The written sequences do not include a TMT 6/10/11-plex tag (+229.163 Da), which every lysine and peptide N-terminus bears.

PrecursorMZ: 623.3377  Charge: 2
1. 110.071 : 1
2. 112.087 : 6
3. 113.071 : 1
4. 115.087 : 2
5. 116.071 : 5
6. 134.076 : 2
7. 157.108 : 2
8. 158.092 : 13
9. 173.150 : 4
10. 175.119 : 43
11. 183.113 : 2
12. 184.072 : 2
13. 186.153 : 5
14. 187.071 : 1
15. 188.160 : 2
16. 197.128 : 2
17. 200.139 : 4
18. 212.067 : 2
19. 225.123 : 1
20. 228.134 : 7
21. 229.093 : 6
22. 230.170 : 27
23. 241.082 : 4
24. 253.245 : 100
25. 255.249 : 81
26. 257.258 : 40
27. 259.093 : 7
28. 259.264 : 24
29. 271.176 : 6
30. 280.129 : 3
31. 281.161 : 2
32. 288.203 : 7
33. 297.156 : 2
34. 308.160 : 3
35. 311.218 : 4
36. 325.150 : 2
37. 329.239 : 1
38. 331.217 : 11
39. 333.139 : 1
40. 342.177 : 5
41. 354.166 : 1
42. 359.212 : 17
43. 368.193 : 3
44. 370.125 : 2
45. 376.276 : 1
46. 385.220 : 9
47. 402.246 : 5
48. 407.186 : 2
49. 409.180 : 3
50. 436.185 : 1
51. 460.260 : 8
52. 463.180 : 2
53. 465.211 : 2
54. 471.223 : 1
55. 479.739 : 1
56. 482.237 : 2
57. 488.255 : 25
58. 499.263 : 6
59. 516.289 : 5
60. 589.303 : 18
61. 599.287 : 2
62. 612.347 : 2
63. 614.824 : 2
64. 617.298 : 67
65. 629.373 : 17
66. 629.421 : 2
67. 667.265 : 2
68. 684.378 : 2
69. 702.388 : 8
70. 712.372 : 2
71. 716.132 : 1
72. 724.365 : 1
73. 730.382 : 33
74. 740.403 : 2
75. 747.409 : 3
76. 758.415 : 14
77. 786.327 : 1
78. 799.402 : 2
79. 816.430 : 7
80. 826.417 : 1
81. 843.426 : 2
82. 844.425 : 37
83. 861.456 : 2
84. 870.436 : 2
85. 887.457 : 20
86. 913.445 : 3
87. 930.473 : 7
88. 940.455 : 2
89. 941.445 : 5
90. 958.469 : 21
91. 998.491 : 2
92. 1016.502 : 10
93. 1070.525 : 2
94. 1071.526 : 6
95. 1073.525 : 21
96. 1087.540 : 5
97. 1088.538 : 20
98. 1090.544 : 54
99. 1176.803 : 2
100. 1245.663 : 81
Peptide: EEELNNLR [99%]
Formula: C49[13C]4H89N14[15N]O19; Theoretical neutral mass: 1244.6564 Da; Order taken from the database: none
Peak identities: 112.09 is immonium R-NH3, 157.11 is y1-H2O, 158.09 is y1-NH3, 175.12 is y1, 230.17 is intact tag, 271.18 is y2-NH3, 288.20 is y2, 331.22 is a1, 342.18 is internal LNN, 359.21 is b1, 385.22 is y3-NH3, 402.25 is y3, 460.26 is a2, 471.22 is internal ELNN, 488.26 is b2, 499.26 is y4-NH3, 516.29 is y4, 589.30 is a3, 599.29 is b3-H2O, 612.35 is y5-NH3, 614.82 is precursor-NH3^2, 617.30 is b3, 629.37 is y5, 702.39 is a4, 712.37 is b4-H2O, 730.38 is b4, 740.40 is y6-H2O, 758.42 is y6, 816.43 is a5, 826.42 is b5-H2O, 844.43 is b5, 870.44 is y7-NH3, 887.46 is y7, 930.47 is a6, 940.46 is b6-H2O, 941.45 is b6-NH3, 958.47 is b6, 1245.66 is precursor

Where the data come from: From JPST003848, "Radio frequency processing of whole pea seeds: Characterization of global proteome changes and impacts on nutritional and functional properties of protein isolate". Sample origin: Lathyrus oleraceus subsp. oleraceus. Sample conditions: material: seed protein isolate. Digestion: trypsin. Data acquired on Q Exactive.